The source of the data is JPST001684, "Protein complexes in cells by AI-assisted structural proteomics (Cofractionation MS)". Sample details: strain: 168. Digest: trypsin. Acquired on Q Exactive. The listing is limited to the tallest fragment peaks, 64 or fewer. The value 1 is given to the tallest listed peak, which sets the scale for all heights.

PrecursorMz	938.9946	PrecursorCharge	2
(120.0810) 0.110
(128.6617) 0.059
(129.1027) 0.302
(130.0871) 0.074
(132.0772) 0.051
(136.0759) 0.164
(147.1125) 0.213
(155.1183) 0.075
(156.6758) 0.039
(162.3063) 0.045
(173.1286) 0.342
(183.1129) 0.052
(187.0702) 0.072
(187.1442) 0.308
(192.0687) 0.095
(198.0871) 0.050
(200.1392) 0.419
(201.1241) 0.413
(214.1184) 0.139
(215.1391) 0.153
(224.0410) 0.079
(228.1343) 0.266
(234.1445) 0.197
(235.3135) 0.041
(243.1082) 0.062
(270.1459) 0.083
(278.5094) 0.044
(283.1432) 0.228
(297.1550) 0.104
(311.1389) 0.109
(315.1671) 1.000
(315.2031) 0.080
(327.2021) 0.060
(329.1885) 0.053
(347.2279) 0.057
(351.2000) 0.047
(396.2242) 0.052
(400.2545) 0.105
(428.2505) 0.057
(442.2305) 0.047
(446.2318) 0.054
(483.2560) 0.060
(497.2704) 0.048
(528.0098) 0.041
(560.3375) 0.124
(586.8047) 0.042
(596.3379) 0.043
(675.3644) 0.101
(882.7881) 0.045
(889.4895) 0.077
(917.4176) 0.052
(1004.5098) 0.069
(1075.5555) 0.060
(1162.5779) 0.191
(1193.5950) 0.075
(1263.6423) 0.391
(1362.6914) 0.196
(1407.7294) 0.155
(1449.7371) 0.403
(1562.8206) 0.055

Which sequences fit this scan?
TVNISVTSADTIDNVISK
Estimated probability: 99%

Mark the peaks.
129.1027 -> y1-H2O, 130.0871 -> y1-NH3, 147.1125 -> y1, 173.1286 -> a2, 183.1129 -> b2-H2O, 187.0702 -> internal AD, 187.1442 -> internal TI-CO, 200.1392 -> internal NI-CO, 201.1241 -> b2, 214.1184 -> internal VN, 215.1391 -> internal TI, 228.1343 -> internal NI, 234.1445 -> y2, 297.1550 -> b3-H2O, 315.1671 -> b3, 327.2021 -> internal VNI, 347.2279 -> y3, 400.2545 -> a4, 428.2505 -> b4, 442.2305 -> internal IDNV, 497.2704 -> b5-H2O, 560.3375 -> y5, 596.3379 -> b6-H2O, 675.3644 -> y6, 889.4895 -> y8, 1004.5098 -> y9, 1075.5555 -> y10, 1162.5779 -> y11, 1263.6423 -> y12, 1362.6914 -> y13, 1449.7371 -> y14, 1562.8206 -> y15

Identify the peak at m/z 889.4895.
mz=889.4895; ion=y8; description=the last 8 residues (TIDNVISK), charge 1+

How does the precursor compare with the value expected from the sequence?
Computed m/z 938.9967, giving -2.3 ppm error.

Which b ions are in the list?
b2, b3 and b4.